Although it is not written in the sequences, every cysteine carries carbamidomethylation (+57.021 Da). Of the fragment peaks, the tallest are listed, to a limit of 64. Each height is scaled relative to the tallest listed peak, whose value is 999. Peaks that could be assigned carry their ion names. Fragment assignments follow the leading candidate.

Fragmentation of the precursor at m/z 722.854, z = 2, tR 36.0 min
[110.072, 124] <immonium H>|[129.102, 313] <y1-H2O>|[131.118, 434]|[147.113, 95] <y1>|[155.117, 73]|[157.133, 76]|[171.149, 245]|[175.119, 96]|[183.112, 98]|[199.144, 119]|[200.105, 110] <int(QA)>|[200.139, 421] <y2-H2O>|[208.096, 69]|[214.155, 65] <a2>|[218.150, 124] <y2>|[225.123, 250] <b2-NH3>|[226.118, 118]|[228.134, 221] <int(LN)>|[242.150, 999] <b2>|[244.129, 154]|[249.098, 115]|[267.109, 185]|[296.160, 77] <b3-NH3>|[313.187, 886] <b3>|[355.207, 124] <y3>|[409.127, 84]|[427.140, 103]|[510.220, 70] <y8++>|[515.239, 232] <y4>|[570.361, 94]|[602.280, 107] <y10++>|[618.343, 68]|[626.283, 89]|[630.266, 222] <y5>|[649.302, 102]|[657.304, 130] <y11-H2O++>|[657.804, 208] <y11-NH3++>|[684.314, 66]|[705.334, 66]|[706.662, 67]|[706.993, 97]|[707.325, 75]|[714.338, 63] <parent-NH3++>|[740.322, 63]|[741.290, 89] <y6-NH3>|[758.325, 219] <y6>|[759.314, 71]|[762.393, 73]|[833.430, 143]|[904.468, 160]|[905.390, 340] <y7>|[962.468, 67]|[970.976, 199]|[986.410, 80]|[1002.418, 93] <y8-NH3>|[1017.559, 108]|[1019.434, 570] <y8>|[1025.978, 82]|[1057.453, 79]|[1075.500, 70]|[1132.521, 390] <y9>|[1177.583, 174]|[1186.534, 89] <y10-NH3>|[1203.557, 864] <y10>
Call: IQALNFQDCHAK
Confidence in the match: 0.99
Bonds covered: 10 of 11
Observed mass: 1443.693 Da
Order not shown by the fragments: I1-Q2

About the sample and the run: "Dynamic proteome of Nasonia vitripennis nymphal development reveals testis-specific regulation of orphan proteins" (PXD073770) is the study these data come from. organism=Nasonia vitripennis. The proteins underwent trypsin digestion. Mass spectrometer: Q Exactive HF.